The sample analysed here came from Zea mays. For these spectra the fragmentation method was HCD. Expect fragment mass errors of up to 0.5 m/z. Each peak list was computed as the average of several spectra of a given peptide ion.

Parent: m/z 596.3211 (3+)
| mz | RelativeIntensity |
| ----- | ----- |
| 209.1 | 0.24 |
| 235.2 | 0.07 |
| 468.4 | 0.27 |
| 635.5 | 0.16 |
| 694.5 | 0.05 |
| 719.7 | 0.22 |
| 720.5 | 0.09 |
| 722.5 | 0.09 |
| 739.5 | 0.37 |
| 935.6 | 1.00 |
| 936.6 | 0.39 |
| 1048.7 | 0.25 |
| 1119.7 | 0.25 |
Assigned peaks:
y8	935.6
y8^2+	468.4
y9	1048.7
y10	1119.7
b7	739.5
y13-H2O^2+	719.7
b7-NH3	722.5
y8 isotope	936.6
Peptide call: AFLQAHALPDTQIYAK
Confidence in the match: uncertain